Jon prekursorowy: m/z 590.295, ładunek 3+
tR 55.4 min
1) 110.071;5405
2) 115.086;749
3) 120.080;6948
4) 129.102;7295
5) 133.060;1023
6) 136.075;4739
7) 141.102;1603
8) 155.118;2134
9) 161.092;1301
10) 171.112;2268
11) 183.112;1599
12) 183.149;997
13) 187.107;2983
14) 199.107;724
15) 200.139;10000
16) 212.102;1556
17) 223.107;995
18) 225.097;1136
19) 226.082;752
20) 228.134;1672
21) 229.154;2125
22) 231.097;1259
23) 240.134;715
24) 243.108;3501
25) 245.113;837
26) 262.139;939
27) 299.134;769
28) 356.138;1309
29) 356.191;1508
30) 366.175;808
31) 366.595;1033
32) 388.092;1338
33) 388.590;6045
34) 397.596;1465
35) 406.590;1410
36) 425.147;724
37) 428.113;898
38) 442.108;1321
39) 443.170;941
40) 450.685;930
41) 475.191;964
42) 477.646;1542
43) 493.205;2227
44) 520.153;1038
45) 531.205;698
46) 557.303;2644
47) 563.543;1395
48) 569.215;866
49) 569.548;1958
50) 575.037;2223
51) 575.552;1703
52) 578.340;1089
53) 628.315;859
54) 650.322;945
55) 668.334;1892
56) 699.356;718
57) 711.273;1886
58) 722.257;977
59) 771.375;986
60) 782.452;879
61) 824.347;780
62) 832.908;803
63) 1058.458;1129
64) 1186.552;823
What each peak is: 200.139 is a2, 110.071 is imm(H), 136.075 is imm(Y), 493.205 is y4, 711.273 is y6, 228.134 is b2, 356.191 is internal-INQ, 356.138 is y6++, 1058.458 is y9, 771.375 is y13++, 475.191 is y4-H2O, 650.322 is y11++, 443.170 is internal-SMHS, 782.452 is b7, 1186.552 is y10, 824.347 is y7
Best match: NINQIKAYISMHSYS
How sure: confident, 99%
Chemical formula: C78H121N21O24S; Matched intensity: 31%; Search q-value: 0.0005; Organism: Homo sapiens; Residues the ladder does not order: N1-I2, N3-Q4, S10-M11, H12-S15

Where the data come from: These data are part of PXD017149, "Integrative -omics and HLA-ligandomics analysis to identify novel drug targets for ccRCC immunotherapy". Source species: Homo sapiens. Sample conditions: material: tumor tissue; clinical group: clear cell renal cell carcinoma; extract: HLA class II peptides (Tü39 and L243 immunoprecipitation). Protease digestion: not performed. Data were collected with HCD fragmentation on LTQ Orbitrap.